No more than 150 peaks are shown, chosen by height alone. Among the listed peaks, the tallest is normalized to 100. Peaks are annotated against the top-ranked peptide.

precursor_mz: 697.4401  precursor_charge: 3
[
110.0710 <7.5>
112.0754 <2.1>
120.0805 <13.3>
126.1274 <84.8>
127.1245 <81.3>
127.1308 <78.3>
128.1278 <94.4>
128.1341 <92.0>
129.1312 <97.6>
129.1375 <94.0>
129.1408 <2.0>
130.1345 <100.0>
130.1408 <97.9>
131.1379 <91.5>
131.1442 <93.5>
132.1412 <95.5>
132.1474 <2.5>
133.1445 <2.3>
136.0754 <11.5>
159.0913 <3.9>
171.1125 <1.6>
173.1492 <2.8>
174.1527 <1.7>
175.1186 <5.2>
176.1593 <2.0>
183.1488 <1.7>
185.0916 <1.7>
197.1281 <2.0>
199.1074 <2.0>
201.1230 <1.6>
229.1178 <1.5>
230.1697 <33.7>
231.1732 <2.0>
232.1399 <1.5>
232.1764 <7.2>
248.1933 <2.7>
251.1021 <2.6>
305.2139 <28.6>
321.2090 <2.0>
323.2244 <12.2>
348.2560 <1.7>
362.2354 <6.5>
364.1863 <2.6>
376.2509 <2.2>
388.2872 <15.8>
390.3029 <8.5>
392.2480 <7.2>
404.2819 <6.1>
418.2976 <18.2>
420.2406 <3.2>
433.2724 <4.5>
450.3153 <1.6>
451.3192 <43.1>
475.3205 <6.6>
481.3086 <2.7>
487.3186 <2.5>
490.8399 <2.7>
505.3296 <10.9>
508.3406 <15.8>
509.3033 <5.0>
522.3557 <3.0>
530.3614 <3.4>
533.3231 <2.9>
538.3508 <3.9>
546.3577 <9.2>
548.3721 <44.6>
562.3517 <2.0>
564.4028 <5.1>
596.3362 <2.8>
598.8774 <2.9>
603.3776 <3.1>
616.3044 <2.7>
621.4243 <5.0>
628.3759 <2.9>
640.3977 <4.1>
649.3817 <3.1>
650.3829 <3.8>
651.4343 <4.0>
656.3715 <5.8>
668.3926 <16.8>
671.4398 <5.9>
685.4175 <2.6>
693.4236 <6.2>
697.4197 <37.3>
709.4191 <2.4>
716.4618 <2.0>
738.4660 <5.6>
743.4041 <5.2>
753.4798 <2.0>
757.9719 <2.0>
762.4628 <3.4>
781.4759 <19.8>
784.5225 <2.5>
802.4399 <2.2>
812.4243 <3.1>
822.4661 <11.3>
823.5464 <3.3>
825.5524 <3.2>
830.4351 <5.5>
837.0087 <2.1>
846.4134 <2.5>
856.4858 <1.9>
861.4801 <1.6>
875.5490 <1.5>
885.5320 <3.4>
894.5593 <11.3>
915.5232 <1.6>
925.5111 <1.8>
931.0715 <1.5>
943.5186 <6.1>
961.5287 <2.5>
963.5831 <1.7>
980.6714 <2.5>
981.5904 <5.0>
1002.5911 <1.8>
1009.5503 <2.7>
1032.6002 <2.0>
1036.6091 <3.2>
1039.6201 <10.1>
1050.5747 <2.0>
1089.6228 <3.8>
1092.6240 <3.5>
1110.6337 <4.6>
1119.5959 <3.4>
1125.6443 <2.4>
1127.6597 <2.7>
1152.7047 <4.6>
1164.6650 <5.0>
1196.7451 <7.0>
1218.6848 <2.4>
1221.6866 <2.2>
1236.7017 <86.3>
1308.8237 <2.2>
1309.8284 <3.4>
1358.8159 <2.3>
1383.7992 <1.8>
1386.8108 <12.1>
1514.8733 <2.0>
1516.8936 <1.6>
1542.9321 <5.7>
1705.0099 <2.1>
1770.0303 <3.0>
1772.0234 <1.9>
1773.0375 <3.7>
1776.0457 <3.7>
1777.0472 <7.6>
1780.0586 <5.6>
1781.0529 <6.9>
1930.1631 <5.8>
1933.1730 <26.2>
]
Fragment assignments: 451.3192 y1, 548.3721 y2, 980.6714 y3, 490.8399 y3++, 1196.7451 y5, 598.8774 y5++, 1309.8284 y6, 837.0087 y9++, 418.2976 b1, 505.3296 b2, 668.3926 b3, 781.4759 b4, 894.5593 b5, 981.5904 b6, 1110.6337 b7, 1542.9321 b8, 530.3614 y2-H2O, 546.3577 y4-H2O++, 487.3186 b2-H2O, 650.3829 b3-H2O, 963.5831 b6-H2O, 1092.6240 b7-H2O, 390.3029 a1, 640.3977 a3, 753.4798 a4, 364.1863 int. SYL, 649.3817 int. SEK[+304.2071], 762.4628 int. LSEK[+304.2071], 136.0754 imm. Y, 305.2139 tag ion, 126.1274 tag reporter, 127.1245 tag reporter, 127.1308 tag reporter, 128.1278 tag reporter, 128.1341 tag reporter, 129.1312 tag reporter, 129.1375 tag reporter, 129.1408 tag reporter, 130.1345 tag reporter, 130.1408 tag reporter, 131.1379 tag reporter, 131.1442 tag reporter, 132.1412 tag reporter, 132.1474 tag reporter, 133.1445 tag reporter
Best match: [+304.2071]-LSYLLSEK[+304.2071]PK[+304.2071]
Confidence: high, 99%
Monoisotopic mass: 2089.2969 Da; Matched intensity: 71%; Protein match: FAST kinase domain-containing protein 4 (Tbrg4, Q91YM4); Location: 105-114; Protein's organism: Mus musculus; Precursor neutral mass: 2089.298 Da
Probable co-eluting peptide: [+304.2071]-GFFSSLK[+304.2071] (2+, m/z 697.42): 509.3033 b2, 564.4028 y2, 651.4343 y3, 656.3715 b3, 738.4660 y4, 743.4041 b4, 830.4351 b5, 885.5320 y5, 943.5186 b6, 1032.6002 y6

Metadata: Organism of origin: Mus musculus. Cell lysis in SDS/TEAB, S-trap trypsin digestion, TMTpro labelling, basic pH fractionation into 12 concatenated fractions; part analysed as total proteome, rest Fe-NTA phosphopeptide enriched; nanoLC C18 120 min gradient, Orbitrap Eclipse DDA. Sample details: material: chondrocytes; extract: total protein (unenriched); fraction: 01. Protease for the digest: trypsin.